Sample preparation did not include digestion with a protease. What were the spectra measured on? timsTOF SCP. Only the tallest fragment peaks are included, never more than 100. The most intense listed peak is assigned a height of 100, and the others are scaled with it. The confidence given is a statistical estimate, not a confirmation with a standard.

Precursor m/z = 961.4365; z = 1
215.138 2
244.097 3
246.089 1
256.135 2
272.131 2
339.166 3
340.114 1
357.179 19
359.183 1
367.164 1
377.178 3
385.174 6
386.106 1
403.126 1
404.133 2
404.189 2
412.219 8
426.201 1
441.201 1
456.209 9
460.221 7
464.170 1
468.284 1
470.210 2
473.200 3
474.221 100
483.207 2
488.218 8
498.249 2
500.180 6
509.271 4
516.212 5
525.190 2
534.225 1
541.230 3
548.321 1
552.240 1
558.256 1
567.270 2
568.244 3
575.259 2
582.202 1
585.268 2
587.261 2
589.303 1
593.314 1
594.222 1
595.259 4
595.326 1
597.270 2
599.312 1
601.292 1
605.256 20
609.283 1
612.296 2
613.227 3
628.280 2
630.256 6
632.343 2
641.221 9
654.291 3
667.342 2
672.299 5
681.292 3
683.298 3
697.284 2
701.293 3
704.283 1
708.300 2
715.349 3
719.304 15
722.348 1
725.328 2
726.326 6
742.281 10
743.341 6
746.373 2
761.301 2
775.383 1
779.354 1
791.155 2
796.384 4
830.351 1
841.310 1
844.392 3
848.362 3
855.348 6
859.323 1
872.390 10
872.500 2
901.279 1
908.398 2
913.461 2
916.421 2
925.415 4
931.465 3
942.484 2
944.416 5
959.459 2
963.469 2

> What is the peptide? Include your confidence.
LENMPSAEA
Confidence in the match: 0.99

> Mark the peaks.
215.138 -> a2; 244.097 -> int EN; 246.089 -> int NM; 357.179 -> b3; 377.178 -> y4; 385.174 -> int PSAE; 456.209 -> y5-18; 460.221 -> a4; 470.210 -> b4-18; 474.221 -> y5; 488.218 -> b4; 567.270 -> b5-18; 568.244 -> b5-17; 585.268 -> b5; 587.261 -> y6-18; 605.256 -> y6; 654.291 -> b6-18; 672.299 -> b6; 701.293 -> y7-18; 715.349 -> a7; 719.304 -> y7; 725.328 -> b7-18; 726.326 -> b7-17; 743.341 -> b7; 830.351 -> y8-18; 844.392 -> a8; 848.362 -> y8; 855.348 -> b8-17; 872.390 -> b8; 944.416 -> precursor-17

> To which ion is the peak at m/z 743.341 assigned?
At m/z 743.341 the ion is b7, which denotes the first 7 residues (LENMPSA), charge 1+.

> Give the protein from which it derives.
Dynactin subunit 4 (DCTN4, Q9UJW0), residues 55 to 63.